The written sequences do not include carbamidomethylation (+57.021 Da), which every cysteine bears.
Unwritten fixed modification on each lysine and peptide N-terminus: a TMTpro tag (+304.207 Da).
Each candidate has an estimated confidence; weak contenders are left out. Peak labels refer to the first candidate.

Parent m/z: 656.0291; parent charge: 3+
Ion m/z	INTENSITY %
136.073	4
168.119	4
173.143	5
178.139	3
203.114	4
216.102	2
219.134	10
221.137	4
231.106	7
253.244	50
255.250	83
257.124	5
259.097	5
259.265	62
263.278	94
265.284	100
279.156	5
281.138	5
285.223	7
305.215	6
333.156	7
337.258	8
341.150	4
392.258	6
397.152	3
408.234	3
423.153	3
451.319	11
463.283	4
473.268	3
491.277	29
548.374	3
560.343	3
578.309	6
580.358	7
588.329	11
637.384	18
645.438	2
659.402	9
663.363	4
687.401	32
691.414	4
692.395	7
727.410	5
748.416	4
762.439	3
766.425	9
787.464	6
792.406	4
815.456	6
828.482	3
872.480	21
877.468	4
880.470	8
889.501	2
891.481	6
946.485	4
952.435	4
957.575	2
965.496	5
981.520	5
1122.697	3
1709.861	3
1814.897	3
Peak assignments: intact tag 305.215, y1 451.319, a2 463.283, b2-H2O 473.268, b2 491.277, a3 560.343, y2 580.358, b3 588.329, y3 637.384, a4 659.402, b4 687.401, y4-H2O 748.416, y4 766.425, a5 787.464, b5 815.456, b6 872.480, y5 880.470, y6 981.520
Best match: GEPVQGLTNEGEK - 99%
Modified residues: only the fixed ones | Chemical formula: C72[13C]14H142N18[15N]4O29 | Calculated mass: 1965.0664 Da | Precursor mass error: -0.5 ppm | Explained intensity: 25% | Order not shown by the fragments: G1-E2

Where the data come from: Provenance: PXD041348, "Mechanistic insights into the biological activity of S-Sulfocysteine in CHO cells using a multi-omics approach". Species sampled: Cricetulus griseus. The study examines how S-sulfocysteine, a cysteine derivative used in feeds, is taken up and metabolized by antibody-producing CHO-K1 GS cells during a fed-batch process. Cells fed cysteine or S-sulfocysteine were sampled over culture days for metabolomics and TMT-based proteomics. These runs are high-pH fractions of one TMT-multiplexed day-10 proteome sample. Sample details: run type: fraction series; strain: CHO-K1 GS; material: cells; extract: tryptic peptides, high pH reversed-phase fraction; fraction: fraction 1. Enzyme: trypsin. The measurements were made on timsTOF Pro.